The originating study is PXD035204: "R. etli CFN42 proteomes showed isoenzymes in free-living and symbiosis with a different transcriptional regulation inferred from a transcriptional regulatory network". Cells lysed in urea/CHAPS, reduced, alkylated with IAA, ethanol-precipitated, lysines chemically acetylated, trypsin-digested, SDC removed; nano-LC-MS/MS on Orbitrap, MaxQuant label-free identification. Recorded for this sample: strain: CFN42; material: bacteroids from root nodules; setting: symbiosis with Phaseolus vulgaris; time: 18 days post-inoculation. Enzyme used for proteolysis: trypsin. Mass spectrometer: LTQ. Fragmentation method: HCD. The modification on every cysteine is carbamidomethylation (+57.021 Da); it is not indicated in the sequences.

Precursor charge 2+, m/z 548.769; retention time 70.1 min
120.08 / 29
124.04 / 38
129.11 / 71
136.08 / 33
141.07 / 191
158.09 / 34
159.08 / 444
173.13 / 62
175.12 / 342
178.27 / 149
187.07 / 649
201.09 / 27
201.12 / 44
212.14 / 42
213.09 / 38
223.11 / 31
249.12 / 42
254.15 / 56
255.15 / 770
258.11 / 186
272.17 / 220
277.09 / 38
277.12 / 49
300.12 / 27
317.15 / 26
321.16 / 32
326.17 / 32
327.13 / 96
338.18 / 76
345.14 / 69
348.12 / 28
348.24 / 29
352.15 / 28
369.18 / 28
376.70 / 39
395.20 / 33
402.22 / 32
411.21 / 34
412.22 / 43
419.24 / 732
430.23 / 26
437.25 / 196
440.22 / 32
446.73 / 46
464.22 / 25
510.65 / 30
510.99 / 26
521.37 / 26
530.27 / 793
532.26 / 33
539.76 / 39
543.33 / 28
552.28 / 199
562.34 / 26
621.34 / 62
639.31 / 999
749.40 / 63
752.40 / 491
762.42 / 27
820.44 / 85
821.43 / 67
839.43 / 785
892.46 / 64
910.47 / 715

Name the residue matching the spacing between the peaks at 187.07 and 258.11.
Observed 71.04, residue mass 71.04, matched to alanine (A).

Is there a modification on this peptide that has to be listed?
The answer is no.

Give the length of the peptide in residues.
10 amino acid residues.

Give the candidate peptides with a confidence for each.
GEASLSDVYR (prob. 0.99)

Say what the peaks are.
  136.08 imm(Y)
  158.09 y1-NH3
  159.08 a2
  173.13 SL-CO internal
  175.12 y1
  187.07 b2
  201.09 EA internal
  201.12 SL internal
  258.11 b3
  317.15 a4
  321.16 y2-NH3
  327.13 b4-H2O
  338.18 y2
  345.14 b4
  376.70 y6²⁺
  411.21 y7-H2O²⁺
  419.24 y3-H2O
  437.25 y3
  440.22 b5-H2O
  446.73 y8-H2O²⁺
  539.76 precursor-H2O²⁺
  552.28 y4
  639.31 y5
  752.40 y6
  821.43 y7-H2O
  839.43 y7
  892.46 y8-H2O
  910.47 y8

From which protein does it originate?
Divalent metal cation transporter MntH (mntH, Q2KBU7), residues 17 to 26.

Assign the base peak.
What appears at m/z 639.31 is y5, namely the last 5 residues (SDVYR), charge 1+.

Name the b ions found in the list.
b2, b3 and b4.

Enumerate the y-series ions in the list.
y1, y2, y3, y4, y5, y6, y7 and y8.